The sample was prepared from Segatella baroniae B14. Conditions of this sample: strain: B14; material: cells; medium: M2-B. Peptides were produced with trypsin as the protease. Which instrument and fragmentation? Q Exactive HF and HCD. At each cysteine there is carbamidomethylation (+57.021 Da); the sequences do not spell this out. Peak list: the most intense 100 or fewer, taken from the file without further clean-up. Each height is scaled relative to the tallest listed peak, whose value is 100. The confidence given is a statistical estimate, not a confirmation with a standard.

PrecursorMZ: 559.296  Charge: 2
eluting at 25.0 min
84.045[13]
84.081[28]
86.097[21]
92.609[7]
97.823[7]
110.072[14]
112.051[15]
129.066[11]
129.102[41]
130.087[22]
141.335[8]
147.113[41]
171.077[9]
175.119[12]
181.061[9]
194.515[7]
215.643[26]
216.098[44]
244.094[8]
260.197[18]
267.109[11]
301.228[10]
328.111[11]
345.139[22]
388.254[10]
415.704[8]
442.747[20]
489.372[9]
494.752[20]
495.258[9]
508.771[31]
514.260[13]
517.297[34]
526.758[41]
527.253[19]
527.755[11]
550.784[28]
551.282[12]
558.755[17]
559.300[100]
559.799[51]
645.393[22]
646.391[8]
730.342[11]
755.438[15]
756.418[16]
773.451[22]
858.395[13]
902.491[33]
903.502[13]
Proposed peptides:
  TNEQKEQLK (confidence 99%)
Modifications: none
Calculated monoisotopic mass: 1116.5775 Da
Taxon: Segatella baroniae
Measured neutral mass: 1116.577 Da
Peak identities: 84.045 immonium E-H2O, 84.081 immonium K-NH3, 86.097 immonium L/I, 129.102 y1-H2O, 130.087 y1-NH3, 147.113 y1, 216.098 b2, 244.094 internal-NE, 260.197 y2, 328.111 b3-NH3, 345.139 b3, 388.254 y3, 442.747 y7-H2O++, 508.771 y8++, 514.260 internal-QKEQ, 517.297 y4, 550.784 precursor-NH3++, 551.282 precursor-NH3++ isotope, 645.393 y5, 646.391 y5 isotope, 730.342 b6, 755.438 y6-H2O, 756.418 y6-NH3, 773.451 y6, 858.395 b7, 902.491 y7, 903.502 y7 isotope